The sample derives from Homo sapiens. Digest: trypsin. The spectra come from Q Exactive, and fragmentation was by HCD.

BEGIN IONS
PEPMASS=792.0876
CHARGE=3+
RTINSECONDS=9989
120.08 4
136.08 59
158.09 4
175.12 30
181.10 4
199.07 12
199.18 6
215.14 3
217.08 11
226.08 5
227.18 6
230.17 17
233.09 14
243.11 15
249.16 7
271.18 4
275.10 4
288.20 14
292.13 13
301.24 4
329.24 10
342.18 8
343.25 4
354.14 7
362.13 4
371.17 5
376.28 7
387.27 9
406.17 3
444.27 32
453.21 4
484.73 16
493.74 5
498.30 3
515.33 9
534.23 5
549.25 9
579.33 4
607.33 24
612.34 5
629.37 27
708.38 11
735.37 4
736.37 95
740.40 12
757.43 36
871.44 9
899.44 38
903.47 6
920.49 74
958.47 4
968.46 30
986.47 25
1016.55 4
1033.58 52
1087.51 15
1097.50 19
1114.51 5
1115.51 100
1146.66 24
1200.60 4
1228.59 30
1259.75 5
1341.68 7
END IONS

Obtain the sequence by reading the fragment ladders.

The precursor has m/z 792.0876 and charge 3+, which gives a neutral mass of 2373.241 Da.

y series, reading in from the C-terminus, initial value water plus a proton (19.018):
y1 175.12: +156.10 = R
y2 288.20: +113.08 = L/I
y3 387.27: +99.07 = V
y4 515.33: +128.06 = Q
y5 629.37: +114.04 = N
y6 757.43: +128.06 = Q
y7 920.49: +163.06 = Y
y8 1033.58: +113.09 = L/I
y9 1146.66: +113.08 = L/I
y10 1259.75: +113.09 = L/I
What remains between the final y ion and the whole peptide (MH+)? 1114.50 = an unassigned stretch

Take a proton (1.007) as the start and read the b series from the N-terminus:
b1 329.24: +328.23 = V with the terminal +229.16
b2 444.27: +115.03 = D
b3 607.33: +163.06 = Y
b4 736.37: +129.04 = E
b5 899.44: +163.07 = Y
b6 986.47: +87.03 = S
b7 1115.51: +129.04 = E
b8 1228.59: +113.08 = L/I
b9 1341.68: +113.09 = L/I

The peptide comes out as [+229.1629]-VDYEYSELLLYQNQVLR, calculated mass 2373.242 Da. Note that the steps do not separate L from I.

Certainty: confident, 99%
Fragment matches:
136.08 imm. Y
158.09 y(1)-NH3
175.12 y(1)
199.07 int SE-H2O
199.18 int LL-CO
217.08 int SE
227.18 int LL
230.17 whole tag
243.11 int QN
271.18 y(2)-NH3
288.20 y(2)
292.13 int YQ
301.24 a(1)
329.24 b(1)
342.18 int NQV
371.17 int QNQ
387.27 y(3)
406.17 int YQN
444.27 b(2)
498.30 y(4)-NH3
515.33 y(4)
534.23 int YQNQ
579.33 a(3)
607.33 b(3)
612.34 y(5)-NH3
629.37 y(5)
708.38 a(4)
736.37 b(4)
740.40 y(6)-NH3
757.43 y(6)
871.44 a(5)
899.44 b(5)
903.47 y(7)-NH3
920.49 y(7)
958.47 a(6)
968.46 b(6)-H2O
986.47 b(6)
1016.55 y(8)-NH3
1033.58 y(8)
1087.51 a(7)
1097.50 b(7)-H2O
1115.51 b(7)
1146.66 y(9)
1200.60 a(8)
1228.59 b(8)
1259.75 y(10)
1341.68 b(9)